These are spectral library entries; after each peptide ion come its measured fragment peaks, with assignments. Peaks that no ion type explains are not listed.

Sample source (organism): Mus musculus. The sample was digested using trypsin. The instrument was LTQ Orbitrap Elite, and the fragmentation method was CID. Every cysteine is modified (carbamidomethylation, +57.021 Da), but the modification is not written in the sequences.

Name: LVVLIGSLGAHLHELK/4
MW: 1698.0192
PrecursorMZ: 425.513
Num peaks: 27
185.166 521 a2+
213.161 516 b2+
260.198 58 y2+
312.229 175 b3+
326.245 57 internal VLI
339.868 75 y9+++
368.878 116 y10+++
387.886 310 y11+++
421.011 44 parent-H2O++++
421.262 43 parent-H2O++++ 13C
452.756 868 y8++
463.276 82 y13+++
496.299 999 y14+++
509.298 205 y9++
529.321 39 y15+++
538.398 116 b5+
543.810 19 y10-H2O++
552.814 152 y10++
572.320 245 y11-H2O++
581.325 692 y11++
595.421 63 b6+
628.862 644 y12-H2O++
637.867 297 y12++
664.442 104 b7-H2O+
682.453 114 b7+
685.404 96 y13-H2O++
694.407 21 y13++
Match confidence: secure, 99%